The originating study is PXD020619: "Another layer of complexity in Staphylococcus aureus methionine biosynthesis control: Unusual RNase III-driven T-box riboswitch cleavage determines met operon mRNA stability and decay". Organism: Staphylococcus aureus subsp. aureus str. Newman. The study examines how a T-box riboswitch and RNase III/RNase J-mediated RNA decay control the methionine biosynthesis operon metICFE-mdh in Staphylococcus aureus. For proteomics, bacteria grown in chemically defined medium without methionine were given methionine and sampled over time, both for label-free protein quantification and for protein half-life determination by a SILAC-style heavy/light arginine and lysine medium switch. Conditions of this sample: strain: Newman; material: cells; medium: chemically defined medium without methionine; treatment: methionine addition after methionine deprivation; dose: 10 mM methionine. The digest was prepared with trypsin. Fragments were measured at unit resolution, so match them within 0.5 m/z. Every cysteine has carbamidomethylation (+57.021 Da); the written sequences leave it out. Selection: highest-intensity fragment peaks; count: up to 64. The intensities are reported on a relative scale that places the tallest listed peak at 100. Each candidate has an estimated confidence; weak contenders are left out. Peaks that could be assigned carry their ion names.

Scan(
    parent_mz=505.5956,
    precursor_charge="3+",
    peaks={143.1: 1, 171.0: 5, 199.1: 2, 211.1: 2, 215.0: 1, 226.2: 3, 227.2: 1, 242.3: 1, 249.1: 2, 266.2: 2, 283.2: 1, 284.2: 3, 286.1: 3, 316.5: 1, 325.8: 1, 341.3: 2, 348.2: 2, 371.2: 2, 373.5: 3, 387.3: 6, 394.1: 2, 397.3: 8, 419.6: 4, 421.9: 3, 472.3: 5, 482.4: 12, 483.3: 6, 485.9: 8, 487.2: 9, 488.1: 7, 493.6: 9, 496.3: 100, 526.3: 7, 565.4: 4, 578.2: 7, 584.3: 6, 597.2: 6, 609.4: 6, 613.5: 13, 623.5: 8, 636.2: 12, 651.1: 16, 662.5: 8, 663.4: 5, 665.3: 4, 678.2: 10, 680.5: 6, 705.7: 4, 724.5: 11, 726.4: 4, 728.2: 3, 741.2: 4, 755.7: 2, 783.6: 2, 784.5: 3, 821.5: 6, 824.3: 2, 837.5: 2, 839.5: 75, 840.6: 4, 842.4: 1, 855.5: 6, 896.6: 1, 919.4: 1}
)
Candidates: no confident match
Neutral mass: 1513.765 Da